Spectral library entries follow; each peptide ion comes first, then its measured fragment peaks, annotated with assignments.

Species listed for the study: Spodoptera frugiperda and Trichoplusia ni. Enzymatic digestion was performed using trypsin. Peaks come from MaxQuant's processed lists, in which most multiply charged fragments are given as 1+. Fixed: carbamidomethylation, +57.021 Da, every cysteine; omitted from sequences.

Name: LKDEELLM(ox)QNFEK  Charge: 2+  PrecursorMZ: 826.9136
m/z 120.081 intensiteit 34 imm(F)
m/z 129.103 intensiteit 999 y1-H2O
m/z 130.087 intensiteit 55 y1-NH3
m/z 147.113 intensiteit 98 y1
m/z 197.165 intensiteit 37
m/z 225.160 intensiteit 42 b2-NH3
m/z 242.186 intensiteit 159 b2
m/z 244.130 intensiteit 36 int. KD
m/z 245.077 intensiteit 53 int. DE
m/z 258.146 intensiteit 88 y2-H2O
m/z 272.124 intensiteit 78
m/z 276.155 intensiteit 80 y2
m/z 357.214 intensiteit 187 b3
m/z 374.120 intensiteit 133 int. DEE
m/z 401.167 intensiteit 91
m/z 423.224 intensiteit 139 y3
m/z 486.261 intensiteit 44 b4
m/z 487.203 intensiteit 119 int. DEEL
m/z 502.209 intensiteit 38
m/z 520.246 intensiteit 46 y4-NH3
m/z 537.272 intensiteit 184 y4
m/z 587.300 intensiteit 37
m/z 597.287 intensiteit 51 b5-H2O
m/z 600.289 intensiteit 63
m/z 616.305 intensiteit 41
m/z 647.317 intensiteit 34 y5-H2O
m/z 648.302 intensiteit 96 y5-NH3
m/z 665.326 intensiteit 153 y5
m/z 700.389 intensiteit 61 a6
m/z 710.373 intensiteit 45 b6-H2O
m/z 728.383 intensiteit 199 b6
m/z 731.338 intensiteit 43
m/z 748.363 intensiteit 279 y6-CH4SO
m/z 794.915 intensiteit 99 precursor-CH4SO 2+
m/z 795.428 intensiteit 72
m/z 811.410 intensiteit 35
m/z 812.361 intensiteit 220 y6
m/z 813.340 intensiteit 51
m/z 841.469 intensiteit 117 b7
m/z 861.448 intensiteit 251 y7-CH4SO
m/z 925.447 intensiteit 307 y7
m/z 974.533 intensiteit 235 y8-CH4SO
m/z 988.506 intensiteit 46 b8
m/z 1038.529 intensiteit 229 y8
m/z 1085.557 intensiteit 34
m/z 1103.572 intensiteit 176 y9-CH4SO
m/z 1149.554 intensiteit 44 y9-H2O
m/z 1167.574 intensiteit 184 y9
m/z 1229.588 intensiteit 114
m/z 1232.615 intensiteit 167 y10-CH4SO
m/z 1278.603 intensiteit 46 y10-H2O
m/z 1296.618 intensiteit 180 y10
m/z 1330.625 intensiteit 76
m/z 1347.646 intensiteit 645 y11-CH4SO
m/z 1377.654 intensiteit 38
m/z 1393.639 intensiteit 35 y11-H2O
m/z 1394.624 intensiteit 75 y11-NH3
m/z 1411.643 intensiteit 579 y11
m/z 1475.741 intensiteit 179 y12-CH4SO
m/z 1521.714 intensiteit 67
m/z 1539.736 intensiteit 249 y12
m/z 1570.802 intensiteit 36
m/z 1635.797 intensiteit 53
m/z 1652.821 intensiteit 413 precursor
Assignment confidence: 99%

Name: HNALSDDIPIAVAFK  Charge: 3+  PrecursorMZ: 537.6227
m/z 129.102 intensiteit 17 y1-H2O
m/z 147.113 intensiteit 27 y1
m/z 149.045 intensiteit 50
m/z 150.045 intensiteit 10
m/z 167.057 intensiteit 31
m/z 183.150 intensiteit 96 int. IP-CO
m/z 203.067 intensiteit 13 int. SD
m/z 211.144 intensiteit 49 int. IP
m/z 223.063 intensiteit 21
m/z 231.060 intensiteit 17 int. DD
m/z 239.095 intensiteit 21
m/z 240.095 intensiteit 10
m/z 242.150 intensiteit 18 int. AVA
m/z 252.110 intensiteit 86 b2
m/z 281.049 intensiteit 155
m/z 282.182 intensiteit 72 int. PIA
m/z 294.182 intensiteit 37 y2
m/z 299.060 intensiteit 631
m/z 305.136 intensiteit 21 b3-H2O
m/z 318.094 intensiteit 24 int. SDD
m/z 323.147 intensiteit 51 b3
m/z 344.977 intensiteit 24
m/z 353.256 intensiteit 24
m/z 359.027 intensiteit 29
m/z 360.027 intensiteit 54
m/z 365.219 intensiteit 71 y3
m/z 381.250 intensiteit 54 int. PIAV
m/z 408.237 intensiteit 22 a4
m/z 415.038 intensiteit 49
m/z 416.036 intensiteit 246
m/z 436.231 intensiteit 107 b4
m/z 452.286 intensiteit 61 int. PIAVA
m/z 464.286 intensiteit 56 y4
m/z 504.107 intensiteit 140
m/z 505.254 intensiteit 17 b5-H2O
m/z 523.265 intensiteit 41 b5
m/z 535.325 intensiteit 221 y5
m/z 599.356 intensiteit 36 int. PIAVAF
m/z 638.289 intensiteit 77 b6
m/z 648.409 intensiteit 122 y6
m/z 735.310 intensiteit 33 b7-H2O
m/z 736.300 intensiteit 29
m/z 745.461 intensiteit 999 y7
m/z 753.317 intensiteit 769 b7
m/z 838.409 intensiteit 64 a8
m/z 849.376 intensiteit 17 b8-NH3
m/z 866.402 intensiteit 147 b8
Assignment confidence: 99%

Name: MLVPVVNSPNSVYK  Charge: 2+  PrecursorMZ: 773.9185
m/z 129.102 intensiteit 15 y1-H2O
m/z 136.076 intensiteit 20 imm(Y)
m/z 147.113 intensiteit 21 y1
m/z 169.134 intensiteit 189 int. VP-CO
m/z 172.116 intensiteit 32
m/z 197.129 intensiteit 195 int. VP
m/z 217.137 intensiteit 372 a2
m/z 245.132 intensiteit 405 b2
m/z 296.197 intensiteit 77 int. VPV
m/z 299.135 intensiteit 17 int. NSP
m/z 310.176 intensiteit 59 y2
m/z 344.201 intensiteit 58 b3
m/z 380.195 intensiteit 16
m/z 398.204 intensiteit 17 int. VNSP
m/z 410.240 intensiteit 36 int. PVVN
m/z 441.257 intensiteit 12 b4
m/z 467.226 intensiteit 13
m/z 496.279 intensiteit 16 y4
m/z 497.274 intensiteit 39 int. PVVNS
m/z 581.272 intensiteit 20
m/z 599.279 intensiteit 13
m/z 680.340 intensiteit 16
m/z 681.327 intensiteit 14
m/z 698.346 intensiteit 14
m/z 707.372 intensiteit 215 y6
m/z 777.387 intensiteit 17
m/z 778.380 intensiteit 18
m/z 794.403 intensiteit 156 y7
m/z 859.428 intensiteit 12
m/z 866.475 intensiteit 11
m/z 876.456 intensiteit 44
m/z 891.425 intensiteit 25 y8-NH3
m/z 894.475 intensiteit 22
m/z 908.448 intensiteit 279 y8
m/z 990.497 intensiteit 20 y9-NH3
m/z 1007.518 intensiteit 413 y9
m/z 1057.537 intensiteit 15
m/z 1106.587 intensiteit 138 y10
m/z 1185.634 intensiteit 20 y11-H2O
m/z 1186.617 intensiteit 80 y11-NH3
m/z 1203.639 intensiteit 999 y11
m/z 1302.708 intensiteit 79 y12
Assignment confidence: 99%

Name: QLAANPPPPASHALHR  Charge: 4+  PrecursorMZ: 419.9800
m/z 120.081 intensiteit 21
m/z 126.055 intensiteit 46
m/z 126.203 intensiteit 14
m/z 131.081 intensiteit 22
m/z 136.076 intensiteit 29
m/z 141.102 intensiteit 25 int. PA-CO
m/z 143.083 intensiteit 19 int. AA
m/z 149.024 intensiteit 70
m/z 151.135 intensiteit 17
m/z 158.094 intensiteit 17 y1-NH3
m/z 159.113 intensiteit 155
m/z 169.098 intensiteit 96 int. PA
m/z 175.119 intensiteit 192 y1
m/z 187.108 intensiteit 86
m/z 191.118 intensiteit 22
m/z 197.129 intensiteit 101
m/z 217.135 intensiteit 20
m/z 240.135 intensiteit 41
m/z 257.128 intensiteit 18
m/z 261.438 intensiteit 24
m/z 264.786 intensiteit 18
m/z 275.654 intensiteit 30
m/z 288.905 intensiteit 23
m/z 291.148 intensiteit 30
m/z 292.325 intensiteit 24
m/z 296.161 intensiteit 78 b3-NH3
m/z 313.186 intensiteit 29 b3
m/z 349.975 intensiteit 24
m/z 360.699 intensiteit 25 y6 2+
m/z 396.219 intensiteit 31 y7 2+
m/z 408.232 intensiteit 22 y3-NH3
m/z 417.190 intensiteit 27
m/z 425.263 intensiteit 35 y3
m/z 434.219 intensiteit 129
m/z 436.223 intensiteit 28
m/z 480.257 intensiteit 113 b5-H2O
m/z 496.300 intensiteit 96 y4
m/z 496.429 intensiteit 22
m/z 498.266 intensiteit 161 b5
m/z 532.286 intensiteit 95
m/z 577.286 intensiteit 27
m/z 581.288 intensiteit 330
m/z 590.321 intensiteit 27 y11 2+
m/z 633.358 intensiteit 36 y5
m/z 652.323 intensiteit 654
m/z 720.393 intensiteit 88 y6
m/z 721.347 intensiteit 30
m/z 739.357 intensiteit 999
m/z 741.354 intensiteit 34
m/z 749.337 intensiteit 29
m/z 791.423 intensiteit 85 y7
m/z 888.483 intensiteit 831 y8
m/z 910.829 intensiteit 20
m/z 985.535 intensiteit 783 y9
m/z 1082.589 intensiteit 171 y10
m/z 1179.649 intensiteit 113 y11
m/z 1311.387 intensiteit 25
m/z 1348.032 intensiteit 21
Assignment confidence: 99%

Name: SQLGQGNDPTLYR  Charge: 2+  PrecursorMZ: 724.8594
m/z 147.388 intensiteit 77
m/z 175.118 intensiteit 72 y1
m/z 187.144 intensiteit 58
m/z 216.099 intensiteit 769 b2
m/z 221.086 intensiteit 64
m/z 225.042 intensiteit 52
m/z 269.365 intensiteit 51
m/z 299.061 intensiteit 497
m/z 338.183 intensiteit 87 y2
m/z 355.072 intensiteit 85
m/z 359.028 intensiteit 176
m/z 368.953 intensiteit 54
m/z 415.037 intensiteit 99
m/z 583.680 intensiteit 61
m/z 649.366 intensiteit 999 y5
m/z 660.869 intensiteit 167
m/z 716.383 intensiteit 187
m/z 764.401 intensiteit 71 y6
m/z 935.466 intensiteit 589 y8
m/z 1063.513 intensiteit 270 y9
m/z 1120.542 intensiteit 569 y10
m/z 1233.622 intensiteit 581 y11
Assignment confidence: 99%

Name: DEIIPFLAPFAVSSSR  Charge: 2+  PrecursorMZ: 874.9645
m/z 217.082 intensiteit 40 a2
m/z 217.133 intensiteit 44
m/z 245.077 intensiteit 353 b2
m/z 245.126 intensiteit 72 y2-NH3
m/z 316.166 intensiteit 12 int. APF
m/z 330.166 intensiteit 30 a3
m/z 358.162 intensiteit 209 b3
m/z 358.214 intensiteit 71 int. IPF
m/z 429.248 intensiteit 39 int. PFLA
m/z 436.223 intensiteit 11 y4
m/z 833.418 intensiteit 20 y8-NH3
m/z 850.441 intensiteit 300 y8
m/z 921.476 intensiteit 166 y9
m/z 1034.560 intensiteit 106 y10
m/z 1181.629 intensiteit 27 y11
m/z 1261.657 intensiteit 11 y12-NH3
m/z 1278.685 intensiteit 999 y12
m/z 1391.770 intensiteit 31 y13
Assignment confidence: 99%